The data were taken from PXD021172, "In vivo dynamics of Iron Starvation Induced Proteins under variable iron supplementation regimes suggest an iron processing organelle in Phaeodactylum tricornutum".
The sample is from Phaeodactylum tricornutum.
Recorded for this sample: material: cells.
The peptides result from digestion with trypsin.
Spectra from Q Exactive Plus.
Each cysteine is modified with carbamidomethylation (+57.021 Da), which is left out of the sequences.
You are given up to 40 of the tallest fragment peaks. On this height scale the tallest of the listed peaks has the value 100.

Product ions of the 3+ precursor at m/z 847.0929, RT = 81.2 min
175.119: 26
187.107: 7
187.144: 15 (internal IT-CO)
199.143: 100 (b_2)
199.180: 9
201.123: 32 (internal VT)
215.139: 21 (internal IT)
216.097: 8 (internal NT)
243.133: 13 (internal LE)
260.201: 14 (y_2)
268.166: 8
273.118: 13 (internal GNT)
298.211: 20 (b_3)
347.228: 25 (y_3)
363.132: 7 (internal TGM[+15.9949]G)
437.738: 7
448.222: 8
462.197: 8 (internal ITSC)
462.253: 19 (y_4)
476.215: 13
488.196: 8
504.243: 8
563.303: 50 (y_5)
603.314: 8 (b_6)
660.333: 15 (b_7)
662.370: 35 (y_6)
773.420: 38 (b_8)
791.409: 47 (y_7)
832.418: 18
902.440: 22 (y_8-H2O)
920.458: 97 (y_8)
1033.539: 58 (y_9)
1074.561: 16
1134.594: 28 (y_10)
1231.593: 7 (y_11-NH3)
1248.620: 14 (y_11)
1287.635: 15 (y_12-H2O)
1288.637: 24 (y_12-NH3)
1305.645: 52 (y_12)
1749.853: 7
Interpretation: VVVTGM[+15.9949]GITSCLGNTLEEVTDSLK [very high, 99%]
Modified residues: oxidation on M6 | Monoisotopic mass: 2538.2557 Da | Precursor error: +0.5 ppm | Bond coverage: 16 of 23 | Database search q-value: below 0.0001 | Species: Phaeodactylum tricornutum | Order not fixed by the main ion series: T4-M6, T9-L12, L23-K24